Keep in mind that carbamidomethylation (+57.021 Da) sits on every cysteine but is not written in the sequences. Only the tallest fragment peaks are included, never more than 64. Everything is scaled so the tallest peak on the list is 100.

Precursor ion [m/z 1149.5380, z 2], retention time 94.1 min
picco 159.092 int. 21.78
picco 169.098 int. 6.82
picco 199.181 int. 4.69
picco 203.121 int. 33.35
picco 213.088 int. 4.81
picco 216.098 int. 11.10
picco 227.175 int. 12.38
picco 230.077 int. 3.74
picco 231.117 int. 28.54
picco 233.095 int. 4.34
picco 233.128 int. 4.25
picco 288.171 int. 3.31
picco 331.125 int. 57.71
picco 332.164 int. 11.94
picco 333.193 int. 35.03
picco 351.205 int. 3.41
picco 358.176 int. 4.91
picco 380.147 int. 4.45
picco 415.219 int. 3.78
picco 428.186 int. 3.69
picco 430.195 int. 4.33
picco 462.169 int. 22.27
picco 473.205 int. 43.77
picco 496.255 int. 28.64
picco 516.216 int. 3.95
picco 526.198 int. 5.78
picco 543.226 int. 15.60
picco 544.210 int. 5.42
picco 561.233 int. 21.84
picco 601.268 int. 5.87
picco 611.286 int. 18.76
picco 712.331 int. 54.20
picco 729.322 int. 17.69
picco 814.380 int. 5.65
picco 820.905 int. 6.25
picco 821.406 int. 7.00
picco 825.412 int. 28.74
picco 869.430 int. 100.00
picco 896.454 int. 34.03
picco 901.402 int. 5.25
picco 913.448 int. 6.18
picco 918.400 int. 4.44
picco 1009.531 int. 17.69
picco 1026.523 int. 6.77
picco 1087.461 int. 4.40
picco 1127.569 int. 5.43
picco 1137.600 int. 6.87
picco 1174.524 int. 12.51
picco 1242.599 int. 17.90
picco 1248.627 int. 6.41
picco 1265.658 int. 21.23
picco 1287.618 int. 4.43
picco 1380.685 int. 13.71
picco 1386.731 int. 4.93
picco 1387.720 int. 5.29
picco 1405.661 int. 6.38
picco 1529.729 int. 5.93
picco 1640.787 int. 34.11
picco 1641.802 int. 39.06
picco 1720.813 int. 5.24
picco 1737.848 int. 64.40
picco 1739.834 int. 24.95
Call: VMTNDPPYDQQLAITDYWK - confident, 99%
Modifications: none; Chemical formula: C104H152N24O33S; Monoisotopic mass: 2297.0674 Da; Matched intensity: 82%; Protein's organism: Paracoccus denitrificans; Order not fixed by the main ion series: V1-M2, N4-D5, P7-Y8, W18-K19
Explained peaks:
picco 159.092 int. 21.78 = Imm-W
picco 169.098 int. 6.82 = unknown
picco 199.181 int. 4.69 = unknown
picco 203.121 int. 33.35 = a2
picco 213.088 int. 4.81 = internal-DP
picco 216.098 int. 11.10 = internal-TN
picco 227.175 int. 12.38 = unknown
picco 230.077 int. 3.74 = internal-ND
picco 231.117 int. 28.54 = b2
picco 233.095 int. 4.34 = internal-MT
picco 233.128 int. 4.25 = unknown
picco 288.171 int. 3.31 = unknown
picco 331.125 int. 57.71 = internal-TND
picco 332.164 int. 11.94 = b3
picco 333.193 int. 35.03 = y2
picco 351.205 int. 3.41 = unknown
picco 358.176 int. 4.91 = internal-PPY
picco 380.147 int. 4.45 = internal-TDY
picco 415.219 int. 3.78 = unknown
picco 428.186 int. 3.69 = unknown
picco 430.195 int. 4.33 = unknown
picco 462.169 int. 22.27 = internal-MTND
picco 473.205 int. 43.77 = internal-DPPY
picco 496.255 int. 28.64 = y3
picco 516.216 int. 3.95 = unknown
picco 526.198 int. 5.78 = unknown
picco 543.226 int. 15.60 = b5-H2O
picco 544.210 int. 5.42 = b5-NH3
picco 561.233 int. 21.84 = b5
picco 601.268 int. 5.87 = unknown
picco 611.286 int. 18.76 = y4
picco 712.331 int. 54.20 = y5
picco 729.322 int. 17.69 = internal-PPYDQQ
picco 814.380 int. 5.65 = unknown
picco 820.905 int. 6.25 = y13^2
picco 821.406 int. 7.00 = y13^2 isotope
picco 825.412 int. 28.74 = y6
picco 869.430 int. 100.00 = y14^2
picco 896.454 int. 34.03 = y7
picco 901.402 int. 5.25 = unknown
picco 913.448 int. 6.18 = unknown
picco 918.400 int. 4.44 = b8
picco 1009.531 int. 17.69 = y8
picco 1026.523 int. 6.77 = unknown
picco 1087.461 int. 4.40 = unknown
picco 1127.569 int. 5.43 = unknown
picco 1137.600 int. 6.87 = y9
picco 1174.524 int. 12.51 = unknown
picco 1242.599 int. 17.90 = unknown
picco 1248.627 int. 6.41 = y10-NH3
picco 1265.658 int. 21.23 = y10
picco 1287.618 int. 4.43 = unknown
picco 1380.685 int. 13.71 = y11
picco 1386.731 int. 4.93 = unknown
picco 1387.720 int. 5.29 = unknown
picco 1405.661 int. 6.38 = unknown
picco 1529.729 int. 5.93 = unknown
picco 1640.787 int. 34.11 = y13
picco 1641.802 int. 39.06 = y13 isotope
picco 1720.813 int. 5.24 = y14-NH3
picco 1737.848 int. 64.40 = y14
picco 1739.834 int. 24.95 = unknown

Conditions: The biological source of the sample is Paracoccus denitrificans PD1222. Recorded for this sample: strain: PD1222; material: cells; time: mid-exponential phase; extract: SDS lysate, tryptic peptides (SP3). Digestion: trypsin. The mass spectrometer was Q Exactive.